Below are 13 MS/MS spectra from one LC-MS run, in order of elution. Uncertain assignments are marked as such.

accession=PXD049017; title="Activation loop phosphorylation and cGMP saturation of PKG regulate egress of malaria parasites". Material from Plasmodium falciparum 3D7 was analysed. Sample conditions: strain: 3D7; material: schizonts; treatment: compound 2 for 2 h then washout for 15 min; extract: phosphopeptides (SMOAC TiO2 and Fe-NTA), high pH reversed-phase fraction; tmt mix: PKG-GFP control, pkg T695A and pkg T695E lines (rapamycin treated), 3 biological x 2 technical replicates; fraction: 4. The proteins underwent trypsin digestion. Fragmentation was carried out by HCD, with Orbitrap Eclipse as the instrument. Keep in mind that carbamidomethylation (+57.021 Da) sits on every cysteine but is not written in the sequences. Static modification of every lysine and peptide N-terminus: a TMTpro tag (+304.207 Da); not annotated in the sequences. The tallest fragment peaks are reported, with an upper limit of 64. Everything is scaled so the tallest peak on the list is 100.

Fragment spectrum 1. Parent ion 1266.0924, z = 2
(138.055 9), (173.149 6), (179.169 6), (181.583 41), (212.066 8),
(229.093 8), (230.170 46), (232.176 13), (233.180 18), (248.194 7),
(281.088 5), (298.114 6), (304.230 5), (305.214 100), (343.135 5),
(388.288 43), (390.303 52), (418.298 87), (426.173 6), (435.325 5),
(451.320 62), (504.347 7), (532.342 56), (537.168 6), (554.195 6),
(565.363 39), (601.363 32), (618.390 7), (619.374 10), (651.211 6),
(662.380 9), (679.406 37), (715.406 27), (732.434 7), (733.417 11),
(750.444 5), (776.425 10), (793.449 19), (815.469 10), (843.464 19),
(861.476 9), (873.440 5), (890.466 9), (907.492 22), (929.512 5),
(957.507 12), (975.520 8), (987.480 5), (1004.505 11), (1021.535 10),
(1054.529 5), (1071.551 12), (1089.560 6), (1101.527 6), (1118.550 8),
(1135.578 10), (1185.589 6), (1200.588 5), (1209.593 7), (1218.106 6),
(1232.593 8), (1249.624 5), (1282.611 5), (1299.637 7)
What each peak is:
mz,ion
451.320,y1
565.363,y2
679.406,y3
793.449,y4
907.492,y5
1021.535,y6
418.298,b1
662.380,y3-NH3
776.425,y4-NH3
890.466,y5-NH3
1004.505,y6-NH3
390.303,a1
343.135,int(NNN)
305.214,tag ion
Peptide call: LQS(+79.97)CFDNIM(+15.99)NNNNNK with an M+1 precursor [0.98]
Explained intensity: 45%; Bond coverage: 7 of 14; Stretches of unproven order: Q2-M9

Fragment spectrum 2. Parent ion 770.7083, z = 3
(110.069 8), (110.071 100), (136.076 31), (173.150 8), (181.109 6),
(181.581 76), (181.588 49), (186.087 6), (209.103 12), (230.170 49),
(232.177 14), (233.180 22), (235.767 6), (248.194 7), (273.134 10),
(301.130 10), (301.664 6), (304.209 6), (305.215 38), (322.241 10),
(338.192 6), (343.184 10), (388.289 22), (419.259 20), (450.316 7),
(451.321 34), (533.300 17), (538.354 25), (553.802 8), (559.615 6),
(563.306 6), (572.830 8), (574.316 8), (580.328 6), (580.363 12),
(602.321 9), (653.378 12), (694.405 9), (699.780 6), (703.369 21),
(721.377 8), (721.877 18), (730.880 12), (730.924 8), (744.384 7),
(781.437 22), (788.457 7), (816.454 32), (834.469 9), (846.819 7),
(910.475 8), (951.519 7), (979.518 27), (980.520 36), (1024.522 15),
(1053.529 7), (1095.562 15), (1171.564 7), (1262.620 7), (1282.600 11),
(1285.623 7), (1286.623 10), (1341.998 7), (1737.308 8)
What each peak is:
mz,ion
451.321,y1
580.363,y2
694.405,y3
781.437,y4
910.475,y5
1024.522,y6
1095.562,y7
419.259,b1
533.300,b2
602.321,b3-H3PO4
703.369,b4-H3PO4
816.454,b5-H3PO4
979.518,b6-H3PO4
110.071,immonium H
136.076,immonium Y
305.215,tag ion
980.520,b6-H3PO4 iso1
Peptide call: NNS(+79.97)TIYHANESNEK with an M+1 precursor [0.85] or NNSTIY(+79.97)HANESNEK with an M+1 precursor [0.10] or NNST(+79.97)IYHANESNEK with an M+1 precursor [0.05]
Positional isomers that this scan does not fully resolve.
Explained intensity: 43%; Bond coverage: 9 of 13; Stretches of unproven order: S3-H7

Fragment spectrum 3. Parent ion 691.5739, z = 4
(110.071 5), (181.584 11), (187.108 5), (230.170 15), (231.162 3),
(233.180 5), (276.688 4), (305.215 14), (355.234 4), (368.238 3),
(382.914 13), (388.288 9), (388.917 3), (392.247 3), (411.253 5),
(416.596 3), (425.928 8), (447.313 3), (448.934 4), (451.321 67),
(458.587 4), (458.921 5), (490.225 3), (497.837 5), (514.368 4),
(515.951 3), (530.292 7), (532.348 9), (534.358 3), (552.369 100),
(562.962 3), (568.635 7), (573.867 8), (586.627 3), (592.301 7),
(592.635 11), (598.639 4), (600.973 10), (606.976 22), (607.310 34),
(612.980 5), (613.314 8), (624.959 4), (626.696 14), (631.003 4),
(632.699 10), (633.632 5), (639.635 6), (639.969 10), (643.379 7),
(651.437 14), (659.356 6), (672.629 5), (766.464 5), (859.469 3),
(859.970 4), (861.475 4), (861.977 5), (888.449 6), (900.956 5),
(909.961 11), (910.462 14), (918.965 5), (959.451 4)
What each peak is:
mz,ion
451.321,y1
552.369,y2
276.688,y2^2+
651.437,y3
766.464,y4
231.162,b1^2+
447.313,b2^2+
497.837,b3^2+
534.358,y2-H2O
532.348,b4-H3PO4^2+
305.215,tag ion
Peptide call: RKTS(+79.97)T(+79.97)ES(+79.97)EDDDVTK [0.95]
Explained intensity: 38%; Bond coverage: 7 of 13; Stretches of unproven order: S4-D10

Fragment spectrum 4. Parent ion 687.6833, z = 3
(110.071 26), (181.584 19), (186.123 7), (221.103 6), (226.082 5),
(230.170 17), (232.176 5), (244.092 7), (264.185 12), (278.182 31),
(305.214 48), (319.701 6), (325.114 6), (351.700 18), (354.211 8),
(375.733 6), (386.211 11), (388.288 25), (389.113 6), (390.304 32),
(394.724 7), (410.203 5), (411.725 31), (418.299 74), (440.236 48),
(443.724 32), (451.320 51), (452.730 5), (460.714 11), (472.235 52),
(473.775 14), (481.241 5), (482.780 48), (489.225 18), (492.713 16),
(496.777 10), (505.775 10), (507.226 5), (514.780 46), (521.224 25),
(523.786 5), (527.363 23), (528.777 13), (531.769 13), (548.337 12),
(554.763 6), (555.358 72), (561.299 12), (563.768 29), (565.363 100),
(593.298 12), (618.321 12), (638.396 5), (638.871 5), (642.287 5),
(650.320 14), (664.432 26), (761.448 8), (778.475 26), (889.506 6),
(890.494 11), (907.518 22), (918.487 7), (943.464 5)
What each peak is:
mz,ion
451.320,y1
565.363,y2
664.432,y3
778.475,y4
907.518,y5
418.299,b1
555.358,b2
278.182,b2^2+
351.700,b3^2+
492.713,b5^2+
521.224,b6^2+
642.287,b8^2+
548.337,y2-NH3
761.448,y4-NH3
889.506,y5-H2O
890.494,y5-NH3
638.396,b3-CH4SO
386.211,b4-H3PO4^2+
443.724,b5-H3PO4^2+
943.464,b6-H3PO4
472.235,b6-H3PO4^2+
528.777,b7-H3PO4^2+
593.298,b8-H3PO4^2+
650.320,b9-H3PO4^2+
390.304,a1
527.363,a2
226.082,int(EN-H2O)
244.092,int(EN)
110.071,immonium H
305.214,tag ion
Peptide call: IHM(+15.99)S(+79.97)N(+0.98)GIENVNK [0.90]
Explained intensity: 62%; Bond coverage: 10 of 11; Stretches of unproven order: S4-N5

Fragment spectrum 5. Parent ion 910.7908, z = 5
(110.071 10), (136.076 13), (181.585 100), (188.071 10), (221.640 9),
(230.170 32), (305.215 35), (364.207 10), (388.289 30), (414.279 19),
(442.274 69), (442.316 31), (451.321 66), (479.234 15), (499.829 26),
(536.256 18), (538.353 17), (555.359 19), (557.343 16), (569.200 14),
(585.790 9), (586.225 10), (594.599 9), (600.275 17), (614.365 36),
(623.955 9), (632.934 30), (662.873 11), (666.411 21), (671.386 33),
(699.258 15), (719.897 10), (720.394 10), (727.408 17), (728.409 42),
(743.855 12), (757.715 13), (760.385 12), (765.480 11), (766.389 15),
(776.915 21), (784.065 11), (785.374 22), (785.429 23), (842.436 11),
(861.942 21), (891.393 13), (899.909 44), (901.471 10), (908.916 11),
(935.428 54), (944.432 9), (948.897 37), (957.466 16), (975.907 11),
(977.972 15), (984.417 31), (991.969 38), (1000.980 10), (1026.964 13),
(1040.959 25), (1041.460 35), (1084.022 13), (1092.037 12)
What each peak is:
mz,ion
451.321,y1
442.316,y2^2+
499.829,y3^2+
557.343,y4^2+
614.365,y5^2+
671.386,y6^2+
728.409,y7^2+
785.429,y8^2+
442.274,b1
221.640,b1^2+
555.359,b2
727.408,b4
364.207,b4^2+
842.436,b5
957.466,b6
479.234,b6^2+
536.256,b7^2+
585.790,b8^2+
743.855,b10^2+
891.393,b12^2+
948.897,b13^2+
632.934,b13^3+
984.417,b14^2+
1040.959,b15^2+
662.873,y6-NH3^2+
719.897,y7-NH3^2+
776.915,y8-NH3^2+
901.471,y10-H3PO4^2+
785.374,b11-H3PO4^2+
899.909,b13-H3PO4^2+
935.428,b14-H3PO4^2+
975.907,b14-NH3^2+
991.969,b15-H3PO4^2+
414.279,a1
110.071,immonium H
136.076,immonium Y
305.215,tag ion
720.394,y7-NH3^2+ iso1
1041.460,b15^2+ iso1
Peptide call: HIGDDDNVCRT(+79.97)NDAICS(+79.97)NES(+79.97)YNNNNDDKK [0.80] or HIGDDDNVCRT(+79.97)NDAICSNES(+79.97)Y(+79.97)NNNNDDKK [0.10] or HIGDDDNVCRT(+79.97)NDAICS(+79.97)NESY(+79.97)NNNNDDKK [0.05]
Positional isomers that this scan does not fully resolve.

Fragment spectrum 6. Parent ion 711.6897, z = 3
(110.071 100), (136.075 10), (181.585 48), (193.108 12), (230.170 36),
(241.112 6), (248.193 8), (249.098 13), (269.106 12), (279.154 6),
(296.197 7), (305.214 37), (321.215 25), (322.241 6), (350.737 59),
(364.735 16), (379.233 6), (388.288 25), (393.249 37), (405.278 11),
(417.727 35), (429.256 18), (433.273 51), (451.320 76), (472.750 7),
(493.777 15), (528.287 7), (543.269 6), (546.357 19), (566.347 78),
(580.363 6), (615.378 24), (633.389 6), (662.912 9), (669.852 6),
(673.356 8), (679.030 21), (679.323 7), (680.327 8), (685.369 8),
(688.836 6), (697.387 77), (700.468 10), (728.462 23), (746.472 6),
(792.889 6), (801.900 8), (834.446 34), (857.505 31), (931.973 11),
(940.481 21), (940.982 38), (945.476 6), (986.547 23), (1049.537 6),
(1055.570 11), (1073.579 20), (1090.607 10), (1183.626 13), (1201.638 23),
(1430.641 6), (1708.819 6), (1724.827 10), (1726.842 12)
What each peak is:
mz,ion
451.320,y1
566.347,y2
697.387,y3
834.446,y4
417.727,y4^2+
1049.537,y6
433.273,b1
546.357,b2
945.476,y5-NH3
472.750,y5-H2O^2+
615.378,b3-H3PO4
728.462,b4-H3PO4
857.505,b5-H3PO4
986.547,b6-H3PO4
1073.579,b7-H3PO4
1201.638,b8-H3PO4
669.852,b9-H3PO4^2+
792.889,b11-H3PO4^2+
405.278,a1
679.030,precursor-H3PO4^3+
241.112,int(HM-CO)
269.106,int(HM)
110.071,immonium H
305.214,tag ion
Peptide call: QLS(+79.97)LEESQHMDK [0.99]
Explained intensity: 56%; Bond coverage: 7 of 11; Termini: one end was not made by the enzyme; Stretches of unproven order: S3-E6, S7-Q8

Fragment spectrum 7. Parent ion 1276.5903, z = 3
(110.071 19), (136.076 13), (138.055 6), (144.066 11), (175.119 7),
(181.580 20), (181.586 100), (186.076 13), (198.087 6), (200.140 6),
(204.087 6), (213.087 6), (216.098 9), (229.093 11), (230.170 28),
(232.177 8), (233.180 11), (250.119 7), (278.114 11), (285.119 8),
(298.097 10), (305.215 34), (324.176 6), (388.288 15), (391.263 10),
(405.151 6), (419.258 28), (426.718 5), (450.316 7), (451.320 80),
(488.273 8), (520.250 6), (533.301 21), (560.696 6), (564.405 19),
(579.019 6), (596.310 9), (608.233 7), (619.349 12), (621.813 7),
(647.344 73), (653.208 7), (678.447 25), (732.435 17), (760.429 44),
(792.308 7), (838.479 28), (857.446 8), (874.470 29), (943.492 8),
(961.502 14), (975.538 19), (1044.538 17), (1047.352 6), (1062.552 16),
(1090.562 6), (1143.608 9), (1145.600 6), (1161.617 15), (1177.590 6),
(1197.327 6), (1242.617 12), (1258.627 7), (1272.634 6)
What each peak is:
mz,ion
451.320,y1
564.405,y2
678.447,y3
838.479,y4
975.538,y5
488.273,y5^2+
1090.562,y6
1177.590,y7
419.258,b1
533.301,b2
647.344,b3
760.429,b4
874.470,b5
961.502,b6
1062.552,b7
1161.617,b8
857.446,b5-NH3
943.492,b6-H2O
1044.538,b7-H2O
1143.608,b8-H2O
1258.627,b9-NH3
391.263,a1
619.349,a3
732.435,a4
198.087,int(NT-H2O)
216.098,int(NT)
229.093,int(NN)
250.119,int(NY-CO)
278.114,int(NY)
298.097,int(HC)
110.071,immonium H
136.076,immonium Y
305.215,tag ion
Peptide call: NNNINSTVNYDNTNT(+79.97)EENITSDHCNIK with an M+1 precursor [0.25] or NNNINSTVNYDNT(+79.97)NTEENITSDHCNIK with an M+1 precursor [0.25] or NNNINSTVNY(+79.97)DNTNTEENITSDHCNIK with an M+1 precursor [0.20] or NNNINSTVNYDNTNTEENIT(+79.97)SDHCNIK with an M+1 precursor [0.20]
Positional isomers that this scan does not fully resolve.

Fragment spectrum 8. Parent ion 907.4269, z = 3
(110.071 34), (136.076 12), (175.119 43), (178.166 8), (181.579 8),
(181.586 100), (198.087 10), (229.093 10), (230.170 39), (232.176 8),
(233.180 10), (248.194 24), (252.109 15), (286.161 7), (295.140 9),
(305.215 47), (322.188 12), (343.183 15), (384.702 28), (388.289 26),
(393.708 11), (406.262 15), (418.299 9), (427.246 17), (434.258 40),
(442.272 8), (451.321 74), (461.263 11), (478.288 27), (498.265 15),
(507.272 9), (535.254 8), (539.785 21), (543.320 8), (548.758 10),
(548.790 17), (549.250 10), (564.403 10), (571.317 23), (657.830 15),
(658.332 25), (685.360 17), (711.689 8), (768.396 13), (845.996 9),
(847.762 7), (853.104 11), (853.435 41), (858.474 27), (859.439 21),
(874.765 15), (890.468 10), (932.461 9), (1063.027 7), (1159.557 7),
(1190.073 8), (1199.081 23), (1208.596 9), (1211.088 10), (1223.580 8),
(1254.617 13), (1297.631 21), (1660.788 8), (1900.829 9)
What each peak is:
mz,ion
175.119,y1
478.288,y3
434.258,b1
571.317,b2
286.161,b2^2+
685.360,b3
343.183,b3^2+
393.708,b4^2+
507.272,b6^2+
461.263,y3-NH3
932.461,y7-NH3
768.396,b4-H2O
384.702,b4-H2O^2+
498.265,b6-H2O^2+
548.790,b7-H3PO4^2+
406.262,a1
543.320,a2
110.071,immonium H
305.215,tag ion
Peptide call: EHNTLNT(+79.97)FPNM(+15.99)ALNEDFRR with an M+1 precursor [0.50] or EHNT(+79.97)LNTFPNM(+15.99)ALNEDFRR with an M+1 precursor [0.40]
Positional isomers that this scan does not fully resolve.

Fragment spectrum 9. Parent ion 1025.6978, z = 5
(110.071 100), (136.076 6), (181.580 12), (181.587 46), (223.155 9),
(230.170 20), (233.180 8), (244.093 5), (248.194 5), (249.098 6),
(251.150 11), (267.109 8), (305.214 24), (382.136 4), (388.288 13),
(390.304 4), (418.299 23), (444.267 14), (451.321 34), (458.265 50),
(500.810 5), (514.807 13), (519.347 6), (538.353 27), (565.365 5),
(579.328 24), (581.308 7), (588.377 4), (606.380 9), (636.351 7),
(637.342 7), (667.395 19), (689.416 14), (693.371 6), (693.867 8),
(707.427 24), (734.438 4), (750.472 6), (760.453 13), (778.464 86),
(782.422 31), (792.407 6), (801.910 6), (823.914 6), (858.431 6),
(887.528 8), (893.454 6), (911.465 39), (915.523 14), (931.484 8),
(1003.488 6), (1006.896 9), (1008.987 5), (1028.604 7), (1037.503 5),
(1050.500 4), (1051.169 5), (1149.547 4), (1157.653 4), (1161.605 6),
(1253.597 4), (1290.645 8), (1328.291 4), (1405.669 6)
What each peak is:
mz,ion
451.321,y1
538.353,y2
667.395,y3
782.422,y4
911.465,y5
1161.605,y7
581.308,y7^2+
1290.645,y8
1405.669,y9
823.914,y11^2+
1037.503,y21^3+
418.299,b1
519.347,b2
606.380,b3
707.427,b4
778.464,b5
915.523,b6
458.265,b6^2+
1028.604,b7
514.807,b7^2+
1157.653,b8
579.328,b8^2+
636.351,b9^2+
693.371,b10^2+
893.454,y5-H2O
689.416,b4-H2O
760.453,b5-H2O
792.407,b12-NH3^2+
390.304,a1
750.472,a5
887.528,a6
223.155,int(HL-CO)
244.093,int(EN)
249.098,int(EH-H2O)
251.150,int(HL)
267.109,int(EH)
382.136,int(DEH)
110.071,immonium H
136.076,immonium Y
305.214,tag ion
693.867,b10^2+ iso1
Peptide call: ITSTAHLENNTNNQGNGKDEYAS(+79.97)DTLLQDEHLEDESK with an M+1 precursor [0.40] or ITSTAHLENNTNNQGNGKDEYASDT(+79.97)LLQDEHLEDESK with an M+1 precursor [0.15] or ITSTAHLENNT(+79.97)NNQGNGKDEYASDTLLQDEHLEDESK with an M+1 precursor [0.15] or ITSTAHLENNTNNQGNGKDEY(+79.97)ASDTLLQDEHLEDESK with an M+1 precursor [0.10]
Positional isomers that this scan does not fully resolve.

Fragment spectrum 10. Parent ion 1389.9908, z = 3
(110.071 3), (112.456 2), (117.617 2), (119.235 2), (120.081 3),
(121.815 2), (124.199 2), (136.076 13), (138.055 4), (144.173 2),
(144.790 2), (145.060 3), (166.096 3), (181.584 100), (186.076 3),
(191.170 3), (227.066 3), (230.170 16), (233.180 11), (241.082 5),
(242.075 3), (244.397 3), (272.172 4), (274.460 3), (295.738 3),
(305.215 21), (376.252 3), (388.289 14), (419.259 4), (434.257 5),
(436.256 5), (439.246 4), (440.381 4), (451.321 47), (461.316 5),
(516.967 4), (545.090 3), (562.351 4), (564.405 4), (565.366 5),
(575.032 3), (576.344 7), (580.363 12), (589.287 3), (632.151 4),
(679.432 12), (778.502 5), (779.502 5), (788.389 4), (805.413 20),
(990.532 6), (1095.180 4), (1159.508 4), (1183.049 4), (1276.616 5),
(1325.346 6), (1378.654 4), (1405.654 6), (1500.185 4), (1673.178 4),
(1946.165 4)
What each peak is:
mz,ion
451.321,y1
580.363,y2
679.432,y3
778.502,y4
461.316,b1
576.344,b2
805.413,b4
1276.616,b8
1405.654,b9
562.351,y2-H2O
788.389,b4-NH3
120.081,immonium F
305.215,tag ion
779.502,y4 iso1
Peptide call: RDNDNVEEEPACFLKDT(+79.97)T(+79.97)DEELVVEK with an M+1 precursor [0.90]
Explained intensity: 34%; Bond coverage: 9 of 25; Stretches of unproven order: N3-D4, N5-E8, P10-L22

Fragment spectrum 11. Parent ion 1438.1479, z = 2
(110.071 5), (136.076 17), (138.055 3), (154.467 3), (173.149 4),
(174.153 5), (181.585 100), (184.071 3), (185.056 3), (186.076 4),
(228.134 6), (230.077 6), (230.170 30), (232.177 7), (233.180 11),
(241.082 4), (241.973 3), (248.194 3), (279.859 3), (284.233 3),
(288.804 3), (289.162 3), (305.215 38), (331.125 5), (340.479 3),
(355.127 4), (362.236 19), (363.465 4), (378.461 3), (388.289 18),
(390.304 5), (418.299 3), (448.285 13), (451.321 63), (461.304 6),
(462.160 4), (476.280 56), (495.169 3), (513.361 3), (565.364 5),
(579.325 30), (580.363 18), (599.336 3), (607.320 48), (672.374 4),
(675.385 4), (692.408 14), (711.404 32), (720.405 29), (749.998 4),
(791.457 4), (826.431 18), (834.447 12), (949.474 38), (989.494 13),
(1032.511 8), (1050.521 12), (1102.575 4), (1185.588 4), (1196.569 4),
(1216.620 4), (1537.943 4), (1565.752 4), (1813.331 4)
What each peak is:
mz,ion
451.321,y1
580.363,y2
711.404,y3
826.431,y4
989.494,y5
1102.575,y6
1216.620,y7
362.236,b1
476.280,b2
607.320,b3
720.405,b4
834.447,b5
949.474,b6
1050.521,b7
1032.511,b7-H2O
1196.569,b8-NH3
448.285,a2
579.325,a3
692.408,a4
228.134,int(IN)
230.077,int(ND)
331.125,int(NDT)
136.076,immonium Y
305.215,tag ion
Peptide call: GNMINDTYYS(+79.97)DNIYDMEK with an M+1 precursor [0.80] or GNMINDTYY(+79.97)SDNIYDMEK with an M+1 precursor [0.10] or GNMINDTY(+79.97)YSDNIYDMEK with an M+1 precursor [0.05]
Positional isomers that this scan does not fully resolve.

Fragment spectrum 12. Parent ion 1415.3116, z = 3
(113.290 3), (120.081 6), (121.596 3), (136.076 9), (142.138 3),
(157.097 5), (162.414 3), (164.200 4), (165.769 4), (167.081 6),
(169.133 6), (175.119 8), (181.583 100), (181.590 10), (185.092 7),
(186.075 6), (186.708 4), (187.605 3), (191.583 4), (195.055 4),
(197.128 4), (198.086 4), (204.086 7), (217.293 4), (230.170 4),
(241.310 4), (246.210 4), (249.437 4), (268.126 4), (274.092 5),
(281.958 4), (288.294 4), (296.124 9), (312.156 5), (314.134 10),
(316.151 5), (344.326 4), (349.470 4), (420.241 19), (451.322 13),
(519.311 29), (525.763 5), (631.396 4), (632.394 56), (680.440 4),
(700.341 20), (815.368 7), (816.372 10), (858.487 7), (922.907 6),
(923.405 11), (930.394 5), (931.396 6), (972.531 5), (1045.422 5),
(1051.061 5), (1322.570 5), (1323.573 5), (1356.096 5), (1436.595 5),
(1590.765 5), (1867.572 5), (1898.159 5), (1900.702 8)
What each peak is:
mz,ion
175.119,y1
700.341,y6
815.368,y7
930.394,y8
1045.422,y9
1436.595,y12
922.907,y16^2+
420.241,b1
519.311,b2
632.394,b3
858.487,b5
972.531,b6
296.124,int(PSE-H2O)
312.156,int(PVD)
314.134,int(PSE)
316.151,int(SEV)
120.081,immonium F
136.076,immonium Y
816.372,y7 iso1
923.405,y16^2+ iso1
931.396,y8 iso1
Peptide call: DVIPENTESTTDLVPSEVS(+79.97)PPVDDYLDDDGFSSFR with an M+2 precursor [0.55] or DVIPENTESTTDLVPS(+79.97)EVSPPVDDYLDDDGFSSFR with an M+2 precursor [0.15] or DVIPENTES(+79.97)TTDLVPSEVSPPVDDYLDDDGFSSFR with an M+2 precursor [0.10] or DVIPENT(+79.97)ESTTDLVPSEVSPPVDDYLDDDGFSSFR with an M+2 precursor [0.05]
Positional isomers that this scan does not fully resolve.

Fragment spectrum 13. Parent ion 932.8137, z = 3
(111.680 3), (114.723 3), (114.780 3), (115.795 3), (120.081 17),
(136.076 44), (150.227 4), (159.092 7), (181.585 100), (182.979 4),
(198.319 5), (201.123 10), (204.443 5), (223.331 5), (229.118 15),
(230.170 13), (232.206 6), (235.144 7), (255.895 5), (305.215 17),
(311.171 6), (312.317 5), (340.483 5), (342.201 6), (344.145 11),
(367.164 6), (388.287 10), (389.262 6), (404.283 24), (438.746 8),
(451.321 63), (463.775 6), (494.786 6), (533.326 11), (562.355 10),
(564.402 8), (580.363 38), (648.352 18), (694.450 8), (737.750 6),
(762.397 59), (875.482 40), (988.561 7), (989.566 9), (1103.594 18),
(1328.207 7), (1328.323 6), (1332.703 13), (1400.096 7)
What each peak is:
mz,ion
451.321,y1
580.363,y2
404.283,b1
533.326,b2
648.352,b3
762.397,b4
875.482,b5
988.561,b6
1103.594,b7
562.355,y2-H2O
201.123,int(ID-CO)
229.118,int(ID)
342.201,int(IID)
344.145,int(DLD)
136.076,immonium Y
305.215,tag ion
989.566,b6 iso1
Peptide call: VEDNIIDLDYVDLS(+79.97)NLEK with an M+1 precursor [0.80] or VEDNIIDLDY(+79.97)VDLSNLEK with an M+1 precursor [0.15]
Positional isomers that this scan does not fully resolve.